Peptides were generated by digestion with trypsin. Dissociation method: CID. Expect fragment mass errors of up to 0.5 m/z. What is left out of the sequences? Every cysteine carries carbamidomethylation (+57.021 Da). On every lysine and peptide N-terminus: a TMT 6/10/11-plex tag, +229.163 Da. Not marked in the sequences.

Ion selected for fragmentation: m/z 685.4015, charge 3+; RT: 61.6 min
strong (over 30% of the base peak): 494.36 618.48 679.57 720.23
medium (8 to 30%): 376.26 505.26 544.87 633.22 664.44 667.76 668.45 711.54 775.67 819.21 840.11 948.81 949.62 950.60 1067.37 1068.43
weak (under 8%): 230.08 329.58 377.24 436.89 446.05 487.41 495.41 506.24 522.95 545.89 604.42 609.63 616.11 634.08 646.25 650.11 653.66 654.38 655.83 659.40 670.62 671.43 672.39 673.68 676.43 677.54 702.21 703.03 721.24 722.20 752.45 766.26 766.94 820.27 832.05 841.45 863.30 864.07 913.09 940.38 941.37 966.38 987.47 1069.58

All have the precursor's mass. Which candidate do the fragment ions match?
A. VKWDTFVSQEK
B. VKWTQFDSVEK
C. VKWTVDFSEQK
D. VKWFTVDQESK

Option: A; peptide: VKWDTFVSQEK.

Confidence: 99%
Ion assignments: y1 = 376.26; y2 = 505.26; y3 = 633.22; y4 = 720.23; y5 = 819.21; y6 = 966.38; y7 = 1067.37; y10²⁺ = 863.30; b3²⁺ = 436.89; b4 = 987.47; b4²⁺ = 494.36; b5²⁺ = 544.87; b6²⁺ = 618.48; b7²⁺ = 667.76; b8²⁺ = 711.54; b9²⁺ = 775.67; b10²⁺ = 840.11; precursor-H2O³⁺ = 679.57; y1+i = 377.24; y2+i = 506.24; y3+i = 634.08; y4+i = 721.24; y5+i = 820.27; y7+i = 1068.43